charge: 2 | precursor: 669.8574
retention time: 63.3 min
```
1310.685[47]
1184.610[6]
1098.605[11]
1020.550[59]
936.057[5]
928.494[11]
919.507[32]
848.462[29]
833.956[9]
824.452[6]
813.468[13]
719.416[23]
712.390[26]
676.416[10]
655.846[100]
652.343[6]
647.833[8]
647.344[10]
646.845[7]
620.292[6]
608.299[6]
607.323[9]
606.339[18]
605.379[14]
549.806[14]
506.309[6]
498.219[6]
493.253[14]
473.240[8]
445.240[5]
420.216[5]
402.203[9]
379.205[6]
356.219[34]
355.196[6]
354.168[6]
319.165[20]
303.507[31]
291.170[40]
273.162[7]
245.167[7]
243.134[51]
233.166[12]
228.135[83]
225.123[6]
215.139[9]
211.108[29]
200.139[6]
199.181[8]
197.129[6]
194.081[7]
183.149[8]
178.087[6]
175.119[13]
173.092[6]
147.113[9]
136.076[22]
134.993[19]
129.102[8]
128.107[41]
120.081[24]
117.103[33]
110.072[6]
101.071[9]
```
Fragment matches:
* 175.119 = y1 +R
* 379.205 = y3 +FG
* 493.253 = y4 +N
* 606.339 = y5 +L
* 719.416 = y6 +L
* 848.462 = y7 +E
* 919.507 = y8 +A
* 1020.550 = y9 +T
* 319.165 = b2 +(ac)-LY
* 420.216 = b3 +T
* 620.292 = b5 +AE
* 402.203 = b3-18
* 473.240 = b4-18
* 128.107 = a1
* 291.170 = a2
* 356.219 = internal-ELL
* 120.081 = F immonium
* 136.076 = Y immonium
Sequence: (ac)-LYTAELLNFGR (moderate, 80%)
Neutral mass: 1337.700 Da

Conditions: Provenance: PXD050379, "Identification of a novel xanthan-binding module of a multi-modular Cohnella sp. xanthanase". Species sampled: Cohnella sp. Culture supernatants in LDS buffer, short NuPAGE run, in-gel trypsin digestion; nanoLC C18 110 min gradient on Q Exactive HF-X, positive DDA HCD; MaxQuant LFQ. Sample details: strain: 56 VKM B-36720; genome: JAZDQE000000000; material: culture supernatant (secretome); extract: in-gel tryptic digest. Protein cleavage by trypsin. Precursors were fragmented using HCD.